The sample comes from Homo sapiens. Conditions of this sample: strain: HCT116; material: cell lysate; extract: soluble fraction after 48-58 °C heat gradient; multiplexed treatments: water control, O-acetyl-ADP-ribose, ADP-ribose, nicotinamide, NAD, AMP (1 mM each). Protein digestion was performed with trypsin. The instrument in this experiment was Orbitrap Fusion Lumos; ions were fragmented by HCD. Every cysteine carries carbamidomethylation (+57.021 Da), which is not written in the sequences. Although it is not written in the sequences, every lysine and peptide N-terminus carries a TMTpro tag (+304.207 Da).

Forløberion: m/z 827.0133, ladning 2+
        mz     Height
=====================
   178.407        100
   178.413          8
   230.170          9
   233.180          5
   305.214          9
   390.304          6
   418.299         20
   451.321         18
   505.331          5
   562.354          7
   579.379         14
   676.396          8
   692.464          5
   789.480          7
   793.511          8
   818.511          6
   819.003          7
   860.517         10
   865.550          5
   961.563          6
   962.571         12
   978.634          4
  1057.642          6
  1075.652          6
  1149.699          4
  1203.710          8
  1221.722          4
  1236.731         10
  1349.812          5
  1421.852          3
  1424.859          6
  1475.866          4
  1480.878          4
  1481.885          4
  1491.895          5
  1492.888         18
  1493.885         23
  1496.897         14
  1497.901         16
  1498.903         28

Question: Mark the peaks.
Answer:
m/z 451.321: y1
m/z 579.379: y2
m/z 692.464: y3
m/z 793.511: y4
m/z 418.299: b1
m/z 505.331: b2
m/z 562.354: b3
m/z 676.396: b4
m/z 789.480: b5
m/z 860.517: b6
m/z 961.563: b7
m/z 390.304: a1
m/z 305.214: intact tag

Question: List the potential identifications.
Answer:
1. ISGNLATIQK [0.99]